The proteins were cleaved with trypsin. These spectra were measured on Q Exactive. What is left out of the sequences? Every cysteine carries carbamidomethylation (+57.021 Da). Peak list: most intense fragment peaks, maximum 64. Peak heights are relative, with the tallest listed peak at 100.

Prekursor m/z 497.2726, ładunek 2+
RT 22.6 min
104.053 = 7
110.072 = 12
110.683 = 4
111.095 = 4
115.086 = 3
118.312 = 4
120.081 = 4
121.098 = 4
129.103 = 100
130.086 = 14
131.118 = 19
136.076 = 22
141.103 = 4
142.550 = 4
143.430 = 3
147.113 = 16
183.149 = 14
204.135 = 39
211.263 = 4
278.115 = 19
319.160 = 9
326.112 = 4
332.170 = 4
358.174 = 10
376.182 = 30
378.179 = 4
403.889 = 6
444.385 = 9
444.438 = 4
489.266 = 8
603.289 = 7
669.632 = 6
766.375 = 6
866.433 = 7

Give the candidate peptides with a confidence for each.
KVYNIGN[Deamidated]GK [99%]

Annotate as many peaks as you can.
* 129.103 = y1-H2O
* 130.086 = y1-NH3
* 136.076 = Imm-Y
* 147.113 = y1
* 204.135 = y2
* 319.160 = y3
* 358.174 = y4-H2O
* 376.182 = y4
* 489.266 = y5
* 766.375 = y7

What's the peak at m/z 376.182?
m/z 376.182 = y4; the last 4 residues (GNGK), charge 1+.

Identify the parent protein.
NAD(P)-dependent oxidoreductase (FUT82_09580, A0AAE6IU64, Treponema phagedenis), residues 237 to 245; the same sequence is also encoded elsewhere (other genes: 2).

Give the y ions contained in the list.
y1, y2, y3, y4, y5 and y7.